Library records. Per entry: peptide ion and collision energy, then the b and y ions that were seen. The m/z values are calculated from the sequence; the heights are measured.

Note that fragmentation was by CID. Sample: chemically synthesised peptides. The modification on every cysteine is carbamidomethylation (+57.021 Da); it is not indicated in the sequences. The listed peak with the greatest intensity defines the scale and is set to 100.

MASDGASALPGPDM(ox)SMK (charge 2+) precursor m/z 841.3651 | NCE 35
405.144 : 1 [b(4)]
512.221 : 2 [y(4)]
533.202 : 2 [b(6)]
620.234 : 2 [b(7)]
691.272 : 6 [b(8)]
696.810 : 1 [y(14)^2+]
724.300 : 4 [y(6)]
740.326 : 3 [y(15)^2+]
775.845 : 3 [y(16)^2+]
781.322 : 3 [y(7)]
804.356 : 35 [b(9)]
878.375 : 100 [y(8)]
901.408 : 1 [b(10)]
958.430 : 1 [b(11)]
991.459 : 19 [y(9)]
1062.496 : 7 [y(10)]
1149.528 : 10 [y(11)]
1220.565 : 1 [y(12)]
1277.586 : 2 [y(13)]

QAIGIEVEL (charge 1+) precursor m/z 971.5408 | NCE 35
370.208 : 7 [b(4)]
483.293 : 8 [b(5)]
489.255 : 7 [y(4)]
602.340 : 3 [y(5)]
612.335 : 19 [b(6)]
659.361 : 10 [y(6)]
711.404 : 65 [b(7)]
772.445 : 33 [y(7)]
840.446 : 100 [b(8)]
843.482 : 3 [y(8)]

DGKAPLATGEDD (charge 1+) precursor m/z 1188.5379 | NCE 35
372.188 : 1 [b(4)]
536.183 : 9 [y(5)]
582.325 : 9 [b(6)]
607.221 : 6 [y(6)]
653.362 : 17 [b(7)]
754.409 : 12 [b(8)]
811.431 : 4 [b(9)]
817.357 : 100 [y(8)]
888.395 : 34 [y(9)]
940.473 : 22 [b(10)]
1016.490 : 7 [y(10)]
1055.500 : 50 [b(11)]
1073.511 : 76 [y(11)]

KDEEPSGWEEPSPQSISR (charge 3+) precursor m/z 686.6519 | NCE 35
244.129 : 4 [b(2)]
262.151 : 8 [y(2)]
295.666 : 2 [y(5)^2+]
344.193 : 27 [y(6)^2+]
373.172 : 2 [b(3)]
375.235 : 4 [y(3)]
387.709 : 4 [y(7)^2+]
436.235 : 84 [y(8)^2+]
462.267 : 12 [y(4)]
465.204 : 7 [b(8)^2+]
500.757 : 11 [y(9)^2+]
502.214 : 26 [b(4)]
529.725 : 19 [b(9)^2+]
565.278 : 3 [y(10)^2+]
590.326 : 5 [y(5)]
594.246 : 91 [b(10)^2+]
599.267 : 2 [b(5)]
642.773 : 10 [b(11)^2+]
658.318 : 5 [y(11)^2+]
743.321 : 5 [b(7)]
774.410 : 8 [y(7)]
778.871 : 22 [y(14)^2+]
798.844 : 6 [b(14)^2+]
842.360 : 4 [b(15)^2+]
843.392 : 2 [y(15)^2+]
871.463 : 100 [y(8)]
898.902 : 8 [b(16)^2+]
907.913 : 3 [y(16)^2+]
929.400 : 16 [b(8)]
942.418 : 3 [b(17)^2+]
965.427 : 7 [y(17)^2+]
1000.506 : 13 [y(9)]
1058.443 : 18 [b(9)]
1129.548 : 3 [y(10)]
1187.485 : 48 [b(10)]
1371.570 : 5 [b(12)]
1372.649 : 2 [y(12)]

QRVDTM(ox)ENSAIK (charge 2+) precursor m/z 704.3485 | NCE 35
260.197 : 18 [y(2)]
285.167 : 9 [b(2)]
331.234 : 9 [y(3)]
384.235 : 5 [b(3)]
418.266 : 9 [y(4)]
495.719 : 9 [b(8)^2+]
499.262 : 100 [b(4)]
532.309 : 36 [y(5)]
539.235 : 18 [b(9)^2+]
574.754 : 23 [b(10)^2+]
600.310 : 9 [b(5)]
631.296 : 9 [b(11)^2+]
661.352 : 9 [y(6)]
747.345 : 9 [b(6)]
876.388 : 32 [b(7)]
909.435 : 77 [y(8)]
990.431 : 9 [b(8)]
1024.462 : 9 [y(9)]
1077.463 : 9 [b(9)]
1123.530 : 14 [y(10)]
1148.500 : 64 [b(10)]
1261.584 : 59 [b(11)]

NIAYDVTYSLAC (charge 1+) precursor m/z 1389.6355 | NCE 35
577.262 : 2 [b(5)]
613.265 : 2 [y(5)]
676.330 : 3 [b(6)]
714.313 : 14 [y(6)]
777.378 : 9 [b(7)]
813.381 : 3 [y(7)]
928.408 : 2 [y(8)]
940.441 : 25 [b(8)]
1027.473 : 20 [b(9)]
1091.471 : 5 [y(9)]
1140.557 : 34 [b(10)]
1162.509 : 4 [y(10)]
1211.594 : 100 [b(11)]
1275.593 : 1 [y(11)]

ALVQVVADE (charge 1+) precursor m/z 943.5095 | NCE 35
284.197 : 3 [b(3)]
334.124 : 1 [y(3)]
412.255 : 7 [b(4)]
511.324 : 47 [b(5)]
532.261 : 8 [y(5)]
610.392 : 70 [b(6)]
660.320 : 13 [y(6)]
681.429 : 73 [b(7)]
759.388 : 7 [y(7)]
796.456 : 100 [b(8)]
872.472 : 1 [y(8)]

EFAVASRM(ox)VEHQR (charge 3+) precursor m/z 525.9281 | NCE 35
277.118 : 4 [b(2)]
303.178 : 2 [y(2)]
348.155 : 2 [b(3)]
440.236 : 9 [y(3)]
486.246 : 4 [y(7)^2+]
529.762 : 13 [y(8)^2+]
565.280 : 100 [y(9)^2+]
569.279 : 7 [y(4)]
614.814 : 28 [y(10)^2+]
650.333 : 48 [y(11)^2+]

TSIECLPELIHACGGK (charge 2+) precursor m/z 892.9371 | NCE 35
421.186 : 4 [y(4)]
428.229 : 1 [y(8)^2+]
431.214 : 2 [b(4)]
492.223 : 5 [y(5)]
541.277 : 3 [y(10)^2+]
591.244 : 2 [b(5)]
597.819 : 1 [y(11)^2+]
629.282 : 20 [y(6)]
677.834 : 6 [y(12)^2+]
704.328 : 6 [b(6)]
742.366 : 17 [y(7)]
791.374 : 3 [b(14)^2+]
798.897 : 9 [y(14)^2+]
801.381 : 4 [b(7)]
819.884 : 2 [b(15)^2+]
842.413 : 3 [y(15)^2+]
855.451 : 10 [y(8)]
930.424 : 1 [b(8)]
984.493 : 4 [y(9)]
1043.508 : 4 [b(9)]
1081.546 : 100 [y(10)]
1156.592 : 6 [b(10)]
1194.630 : 13 [y(11)]
1293.651 : 7 [b(11)]
1354.661 : 9 [y(12)]
1364.688 : 5 [b(12)]
1483.703 : 3 [y(13)]
1524.719 : 3 [b(13)]

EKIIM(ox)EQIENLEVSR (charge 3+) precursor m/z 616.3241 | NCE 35
175.119 : 2 [y(1)]
245.635 : 2 [y(4)^2+]
258.145 : 3 [b(2)]
262.151 : 14 [y(2)]
302.177 : 4 [y(5)^2+]
359.198 : 9 [y(6)^2+]
361.219 : 51 [y(3)]
371.229 : 6 [b(3)]
380.699 : 2 [b(6)^2+]
423.719 : 8 [y(7)^2+]
444.728 : 14 [b(7)^2+]
480.261 : 7 [y(8)^2+]
484.313 : 8 [b(4)]
490.262 : 100 [y(4)]
501.270 : 34 [b(8)^2+]
544.291 : 14 [y(9)^2+]
565.792 : 27 [b(9)^2+]
603.346 : 26 [y(5)]
608.812 : 13 [y(10)^2+]
622.813 : 11 [b(10)^2+]
631.348 : 8 [b(5)]
679.355 : 90 [b(11)^2+]
682.330 : 14 [y(11)^2+]
717.389 : 55 [y(6)]
738.872 : 5 [y(12)^2+]
743.877 : 38 [b(12)^2+]
760.391 : 8 [b(6)]
793.411 : 23 [b(13)^2+]
795.414 : 12 [y(13)^2+]
836.927 : 15 [b(14)^2+]
846.432 : 48 [y(7)]
859.461 : 3 [y(14)^2+]
888.450 : 18 [b(7)]
959.516 : 12 [y(8)]
1001.534 : 12 [b(8)]
1130.576 : 4 [b(9)]